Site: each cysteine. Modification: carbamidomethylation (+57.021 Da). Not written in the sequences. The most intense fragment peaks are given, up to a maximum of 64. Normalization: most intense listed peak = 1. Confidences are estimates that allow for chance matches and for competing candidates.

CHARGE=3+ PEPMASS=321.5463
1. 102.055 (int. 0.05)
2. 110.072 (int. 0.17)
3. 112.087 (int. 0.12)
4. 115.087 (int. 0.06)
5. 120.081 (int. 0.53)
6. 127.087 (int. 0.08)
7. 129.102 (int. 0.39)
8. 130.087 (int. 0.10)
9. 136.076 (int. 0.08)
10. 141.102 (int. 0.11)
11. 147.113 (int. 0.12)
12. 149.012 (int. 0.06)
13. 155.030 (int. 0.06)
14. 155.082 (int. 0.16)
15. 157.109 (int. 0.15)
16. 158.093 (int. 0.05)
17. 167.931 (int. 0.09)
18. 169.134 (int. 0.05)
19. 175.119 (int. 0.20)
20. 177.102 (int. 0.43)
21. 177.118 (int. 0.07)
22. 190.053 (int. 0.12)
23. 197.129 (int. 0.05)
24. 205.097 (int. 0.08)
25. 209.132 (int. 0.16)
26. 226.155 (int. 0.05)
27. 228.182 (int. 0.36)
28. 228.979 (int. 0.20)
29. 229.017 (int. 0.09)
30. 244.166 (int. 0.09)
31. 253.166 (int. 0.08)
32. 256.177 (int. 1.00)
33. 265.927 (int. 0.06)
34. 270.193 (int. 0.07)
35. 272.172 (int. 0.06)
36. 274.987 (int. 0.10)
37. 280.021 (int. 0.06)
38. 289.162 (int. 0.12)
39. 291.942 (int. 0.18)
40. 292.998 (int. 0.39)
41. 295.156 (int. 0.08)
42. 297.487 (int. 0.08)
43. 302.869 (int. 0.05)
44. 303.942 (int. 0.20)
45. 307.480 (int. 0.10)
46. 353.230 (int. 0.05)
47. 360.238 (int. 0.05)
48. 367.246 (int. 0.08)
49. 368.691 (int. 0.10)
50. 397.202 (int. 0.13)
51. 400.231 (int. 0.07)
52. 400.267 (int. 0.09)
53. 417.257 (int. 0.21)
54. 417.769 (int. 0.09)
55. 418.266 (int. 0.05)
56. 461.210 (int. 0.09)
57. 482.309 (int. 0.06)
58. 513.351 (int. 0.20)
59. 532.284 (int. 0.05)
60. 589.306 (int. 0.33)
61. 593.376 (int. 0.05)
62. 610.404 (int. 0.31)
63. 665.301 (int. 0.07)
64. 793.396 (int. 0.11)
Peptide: RVPPLRPK - near certain, 99%
Elemental formula: C44H79N15O9
Calculated mass: 961.6185 Da
Precursor mass error: -1.5 ppm
Explained intensity: 40%
Observed mass: 961.617 Da
Residues the ladder does not order: R1-V2
Annotation: 147.113 [y1] | 244.166 [y2] | 400.267 [y3] | 513.351 [y4] | 610.404 [y5] | 256.177 [b2] | 353.230 [b3] | 177.118 [b3++] | 360.238 [b6++] | 129.102 [y1-H2O] | 130.087 [y1-NH3] | 226.155 [y2-H2O] | 593.376 [y5-NH3] | 120.081 [b2-NH3++] | 228.182 [a2] | 367.246 [internal PLR] | 112.087 [Imm-R-NH3]

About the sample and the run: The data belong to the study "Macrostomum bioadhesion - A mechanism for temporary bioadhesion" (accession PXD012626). Taxon: Macrostomum lignano. Conditions of this sample: strain: DV1. Protease: trypsin. These are HCD spectra acquired on Q Exactive.